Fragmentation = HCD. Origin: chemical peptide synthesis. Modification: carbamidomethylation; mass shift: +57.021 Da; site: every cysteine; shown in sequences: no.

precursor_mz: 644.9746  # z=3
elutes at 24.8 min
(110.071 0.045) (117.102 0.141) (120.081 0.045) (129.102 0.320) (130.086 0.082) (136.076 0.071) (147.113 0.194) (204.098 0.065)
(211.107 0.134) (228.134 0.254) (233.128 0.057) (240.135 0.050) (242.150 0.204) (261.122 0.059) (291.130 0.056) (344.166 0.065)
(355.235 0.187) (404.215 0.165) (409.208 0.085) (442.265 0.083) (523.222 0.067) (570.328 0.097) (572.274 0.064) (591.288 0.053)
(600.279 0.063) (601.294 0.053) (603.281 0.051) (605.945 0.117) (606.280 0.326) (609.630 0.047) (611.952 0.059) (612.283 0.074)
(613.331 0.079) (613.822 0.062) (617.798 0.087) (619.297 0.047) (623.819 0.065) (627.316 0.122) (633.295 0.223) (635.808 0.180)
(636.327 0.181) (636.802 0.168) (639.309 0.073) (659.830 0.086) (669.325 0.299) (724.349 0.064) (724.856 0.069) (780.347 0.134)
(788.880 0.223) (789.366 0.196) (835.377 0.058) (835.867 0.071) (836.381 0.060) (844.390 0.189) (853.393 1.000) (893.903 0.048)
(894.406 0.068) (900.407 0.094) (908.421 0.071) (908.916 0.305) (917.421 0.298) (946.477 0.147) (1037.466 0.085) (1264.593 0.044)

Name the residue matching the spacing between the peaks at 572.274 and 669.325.
The gap amounts to 97.051; the matching residue is proline (P) at residue mass 97.053.

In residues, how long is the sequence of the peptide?
Number of residues: 15.

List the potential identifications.
VQEEELRENHPYFDK [very strong]

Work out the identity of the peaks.
110.071 immonium H | 120.081 immonium F | 129.102 y1-H2O | 130.086 y1-NH3 | 136.076 immonium Y | 147.113 y1 | 211.107 b2-NH3 | 228.134 b2 | 233.128 internal PY-CO | 261.122 internal PY | 409.208 y3 | 523.222 internal PYFD | 572.274 y4 | 603.281 y9++ | 611.952 y14+++ | 612.283 y14+++ isotope | 659.830 y10++ | 669.325 y5 | 724.349 y11++ | 724.856 y11++ isotope | 788.880 y12++ | 789.366 y6-NH3 | 836.381 b13++ | 844.390 y13-H2O++ | 853.393 y13++ | 893.903 b14++ | 894.406 b14++ isotope | 908.421 y14-H2O++ | 908.916 y14-NH3++ | 917.421 y14++ | 1264.593 b10